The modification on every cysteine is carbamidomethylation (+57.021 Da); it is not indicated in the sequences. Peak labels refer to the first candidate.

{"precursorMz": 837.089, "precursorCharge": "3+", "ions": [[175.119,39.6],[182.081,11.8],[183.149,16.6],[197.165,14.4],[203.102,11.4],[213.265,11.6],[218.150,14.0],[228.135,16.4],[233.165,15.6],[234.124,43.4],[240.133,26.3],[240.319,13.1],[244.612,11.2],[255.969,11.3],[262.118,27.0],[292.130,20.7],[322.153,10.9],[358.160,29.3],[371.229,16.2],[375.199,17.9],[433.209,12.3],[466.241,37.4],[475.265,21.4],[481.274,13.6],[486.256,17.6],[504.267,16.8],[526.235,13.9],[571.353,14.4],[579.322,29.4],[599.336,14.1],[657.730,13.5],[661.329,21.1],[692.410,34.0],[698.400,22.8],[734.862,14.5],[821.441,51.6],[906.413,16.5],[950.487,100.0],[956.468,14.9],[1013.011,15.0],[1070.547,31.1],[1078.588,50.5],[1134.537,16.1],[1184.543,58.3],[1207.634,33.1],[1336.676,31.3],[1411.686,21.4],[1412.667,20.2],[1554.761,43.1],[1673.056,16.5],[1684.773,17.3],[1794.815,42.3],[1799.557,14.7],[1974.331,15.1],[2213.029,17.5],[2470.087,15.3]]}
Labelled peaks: y1 +R at 175.119, y3 +QY at 466.241, y4 +L at 579.322, y5 +L at 692.410, y6 +E at 821.441, y7 +E at 950.487, y8 +K at 1078.588, y9 +E at 1207.634, y10 +E at 1336.676, y12 +SM at 1554.761, y14 2+ +QE at 906.413, y18 2+ at 1134.537, b3 +KLE at 371.229, b4 +D at 486.256, b5 +L at 599.336, b6 +V at 698.400, y14-NH3 at 1794.815, int(VQ) at 228.135, int(QY) at 292.130, int(LED) at 358.160
Match: KLEDLVQESMEEKEELLQYR
Certainty: almost certain, 99%
Alternative assignments: n/a
Molecular formula: C108H177N27O39S | Cleavages seen: 15 of 19 | Precursor neutral mass: 2508.245 Da

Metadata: Organism(s): Rattus norvegicus. Recorded for this sample: material: bone marrow mesenchymal stem cells (lysate); pull-down: IgG control; extract: immunoprecipitate. Peptides were generated by digestion with trypsin. Tandem mass spectra were obtained on Q Exactive. Multiply charged fragments may be listed at their singly charged m/z, since the data were charge-deconvoluted.